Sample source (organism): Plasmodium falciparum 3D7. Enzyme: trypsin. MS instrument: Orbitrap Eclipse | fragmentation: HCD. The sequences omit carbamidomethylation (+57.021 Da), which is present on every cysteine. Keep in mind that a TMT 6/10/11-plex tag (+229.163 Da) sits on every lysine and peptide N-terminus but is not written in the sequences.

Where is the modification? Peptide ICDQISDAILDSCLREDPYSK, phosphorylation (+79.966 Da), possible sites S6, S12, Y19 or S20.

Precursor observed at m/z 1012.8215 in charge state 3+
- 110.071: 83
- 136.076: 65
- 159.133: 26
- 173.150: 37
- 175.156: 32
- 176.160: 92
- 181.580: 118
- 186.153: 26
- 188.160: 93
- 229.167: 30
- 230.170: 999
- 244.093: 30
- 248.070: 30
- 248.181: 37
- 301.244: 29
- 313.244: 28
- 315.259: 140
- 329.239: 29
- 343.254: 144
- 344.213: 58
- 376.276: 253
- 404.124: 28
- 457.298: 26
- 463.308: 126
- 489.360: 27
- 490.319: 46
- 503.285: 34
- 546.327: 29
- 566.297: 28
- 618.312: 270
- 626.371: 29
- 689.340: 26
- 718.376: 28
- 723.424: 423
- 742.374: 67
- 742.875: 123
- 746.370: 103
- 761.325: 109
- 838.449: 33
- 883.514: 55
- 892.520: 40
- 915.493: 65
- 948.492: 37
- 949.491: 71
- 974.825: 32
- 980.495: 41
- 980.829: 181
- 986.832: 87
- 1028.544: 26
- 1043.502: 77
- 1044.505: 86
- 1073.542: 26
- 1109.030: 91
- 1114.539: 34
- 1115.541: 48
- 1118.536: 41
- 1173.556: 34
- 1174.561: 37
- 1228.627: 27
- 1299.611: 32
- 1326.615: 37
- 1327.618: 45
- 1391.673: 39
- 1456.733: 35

S6 bears the modification, and the peptide is ICDQIS(+79.97)DAILDSCLREDPYSK. What is seen for y10^2 at 742.374 and y14^2 at 948.492 fits S6 and does not fit S12. The evidence from y4 at 723.424, y10^2 at 742.374 and y14^2 at 948.492 fits S6 and not Y19. When tested against y2 at 463.308, y4 at 723.424 and y10^2 at 742.374, the placement at S6 holds and the placement at S20 does not.

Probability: 99%
Peak labels:
136.076  Y immonium
230.170  tag ion
315.259  a1
343.254  b1
376.276  y1
404.124  CDQ internal
463.308  y2
503.285  b2
618.312  b3
626.371  y3
718.376  a4
723.424  y4
742.374  y10^2
746.370  b4
838.449  y5
948.492  y14^2
949.491  y6-H2O
1043.502  b7-H3PO4
1044.505  b7-H3PO4 13C
1114.539  b8-H3PO4